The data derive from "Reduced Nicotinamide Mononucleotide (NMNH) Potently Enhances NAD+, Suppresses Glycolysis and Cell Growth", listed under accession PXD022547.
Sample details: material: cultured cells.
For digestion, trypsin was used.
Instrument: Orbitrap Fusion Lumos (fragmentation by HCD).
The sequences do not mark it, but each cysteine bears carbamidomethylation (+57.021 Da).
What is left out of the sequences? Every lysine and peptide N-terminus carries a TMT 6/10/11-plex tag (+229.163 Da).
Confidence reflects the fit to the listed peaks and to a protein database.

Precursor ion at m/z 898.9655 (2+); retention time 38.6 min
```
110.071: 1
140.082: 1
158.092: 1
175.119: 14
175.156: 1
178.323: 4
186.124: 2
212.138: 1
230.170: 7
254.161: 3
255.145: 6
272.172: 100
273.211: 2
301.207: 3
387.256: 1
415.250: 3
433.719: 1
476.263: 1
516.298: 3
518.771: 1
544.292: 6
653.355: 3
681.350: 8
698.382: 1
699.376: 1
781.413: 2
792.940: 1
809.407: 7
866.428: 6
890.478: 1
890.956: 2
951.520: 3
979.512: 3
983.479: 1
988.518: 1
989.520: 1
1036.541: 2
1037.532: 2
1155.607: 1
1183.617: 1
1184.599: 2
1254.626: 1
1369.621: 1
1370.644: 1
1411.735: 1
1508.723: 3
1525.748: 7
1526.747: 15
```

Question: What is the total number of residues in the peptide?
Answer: It has 14 residues.

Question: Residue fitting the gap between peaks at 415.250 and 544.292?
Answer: Gap: 129.042 | Match: glutamate (E) | Residue mass: 129.043

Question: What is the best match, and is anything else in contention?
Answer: ANEHQGIGFLNDPR
Confidence in the match: 0.99

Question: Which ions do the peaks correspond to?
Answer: Imm-H 110.071; y1-NH3 158.092; y1 175.119; tag ion 230.170; y2-H2O 254.161; y2-NH3 255.145; y2 272.172; a1 273.211; b1 301.207; a2 387.256; b2 415.250; a3 516.298; b8^2 518.771; b3 544.292; a4 653.355; b4 681.350; a5 781.413; b5 809.407; b6 866.428; a7 951.520; b7 979.512; y9 988.518; y9 13C 989.520; b8 1036.541; b12-NH3 1508.723; b12 1525.748